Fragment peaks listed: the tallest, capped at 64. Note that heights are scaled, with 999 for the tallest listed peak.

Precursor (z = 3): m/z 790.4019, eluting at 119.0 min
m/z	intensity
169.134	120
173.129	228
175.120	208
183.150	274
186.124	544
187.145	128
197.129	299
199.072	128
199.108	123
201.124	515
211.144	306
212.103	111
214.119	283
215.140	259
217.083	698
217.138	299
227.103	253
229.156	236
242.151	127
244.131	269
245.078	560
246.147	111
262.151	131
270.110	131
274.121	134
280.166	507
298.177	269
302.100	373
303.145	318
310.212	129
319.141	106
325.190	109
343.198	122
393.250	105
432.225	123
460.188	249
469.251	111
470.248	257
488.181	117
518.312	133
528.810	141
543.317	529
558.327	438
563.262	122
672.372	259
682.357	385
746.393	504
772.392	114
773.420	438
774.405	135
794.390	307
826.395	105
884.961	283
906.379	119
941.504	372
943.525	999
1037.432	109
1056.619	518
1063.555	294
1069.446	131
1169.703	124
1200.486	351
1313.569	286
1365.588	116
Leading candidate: DEGWLAEHMMILGLTNPEGKK
Confidence in the match: 0.99
Modifications: none
Mass error: +11.9 ppm
Share of listed intensity explained: 38%
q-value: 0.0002
Protein: phosphoenolpyruvate carboxykinase (GTP) (NEMVEDRAFT_v1g166171, A7S417)
Position in protein: 253-273
Annotation: {"a2": 217.08, "b2": 245.08, "b3": 302.10, "a4": 460.19, "b4": 488.18, "y10^2": 528.81, "y5": 558.33, "y6": 672.37, "y7": 773.42, "y16^2": 884.96, "y17^2": 941.50, "y9": 943.53, "y10": 1056.62, "b9": 1069.45, "y11": 1169.70, "b10": 1200.49, "b11": 1313.57}

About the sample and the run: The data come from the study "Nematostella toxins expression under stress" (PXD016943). The sample under study is from Nematostella vectensis. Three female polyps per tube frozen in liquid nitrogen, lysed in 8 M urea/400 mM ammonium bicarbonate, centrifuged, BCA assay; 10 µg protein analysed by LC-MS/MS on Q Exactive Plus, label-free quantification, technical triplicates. Sample details: material: whole polyps (3 females pooled); strain: North Carolina population; treatment: control (20 °C, normal conditions). The peptides result from digestion with trypsin. Fragmentation = HCD.